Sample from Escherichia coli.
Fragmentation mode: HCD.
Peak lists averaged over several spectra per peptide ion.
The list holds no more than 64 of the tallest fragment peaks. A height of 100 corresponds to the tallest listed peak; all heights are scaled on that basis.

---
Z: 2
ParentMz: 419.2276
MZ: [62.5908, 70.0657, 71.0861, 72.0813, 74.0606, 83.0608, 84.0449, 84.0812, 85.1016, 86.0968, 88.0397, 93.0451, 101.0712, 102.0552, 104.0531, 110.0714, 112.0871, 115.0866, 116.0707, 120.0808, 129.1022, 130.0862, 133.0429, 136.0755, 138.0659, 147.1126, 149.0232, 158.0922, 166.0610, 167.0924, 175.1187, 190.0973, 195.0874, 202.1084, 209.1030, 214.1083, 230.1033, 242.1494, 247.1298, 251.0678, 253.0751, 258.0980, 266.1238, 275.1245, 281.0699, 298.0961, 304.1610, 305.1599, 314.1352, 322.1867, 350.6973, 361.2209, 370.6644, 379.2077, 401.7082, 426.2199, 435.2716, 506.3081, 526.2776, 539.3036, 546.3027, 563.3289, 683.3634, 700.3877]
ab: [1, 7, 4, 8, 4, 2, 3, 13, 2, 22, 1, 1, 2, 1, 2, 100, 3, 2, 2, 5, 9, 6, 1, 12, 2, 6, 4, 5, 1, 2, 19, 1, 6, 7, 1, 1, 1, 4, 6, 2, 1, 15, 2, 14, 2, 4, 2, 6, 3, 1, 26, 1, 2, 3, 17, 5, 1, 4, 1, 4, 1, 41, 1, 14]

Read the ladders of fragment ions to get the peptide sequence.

For the precursor at m/z 419.2276 in charge state 2+, the neutral mass is 836.441 Da.

Starting from water plus a proton (19.018), the y series reads from the C-terminus:
y1 175.1187: +156.1009 = R
y2 322.1867: +147.0680 = F
y3 435.2716: +113.0849 = L/I
y4 506.3081: +71.0365 = A
y5 563.3289: +57.0208 = G
y6 700.3877: +137.0588 = H
From the final y ion to the whole peptide (MH+): 137.06 = H

The peptide HHGALFR is the match, with a theoretical mass of 836.441 Da. Note that the steps do not separate L from I.

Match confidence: 99%
Identified fragments:
m/z 110.0714: imm. H
m/z 563.3289: y5
m/z 350.6973: y6++
m/z 86.0968: imm. L/I
m/z 175.1187: y1
m/z 275.1245: b2
m/z 700.3877: y6
m/z 247.1298: a2
m/z 195.0874: internal-HG
m/z 305.1599: y2-NH3
m/z 120.0808: imm. F
m/z 158.0922: y1-NH3
m/z 506.3081: y4
m/z 242.1494: internal-GAL
m/z 314.1352: b3-H2O
m/z 112.0871: imm. R-NH3
m/z 379.2077: internal-HGAL
m/z 266.1238: internal-HGA
m/z 167.0924: internal-HG-CO
m/z 546.3027: y5-NH3
m/z 435.2716: y3
m/z 322.1867: y2
m/z 683.3634: y6-NH3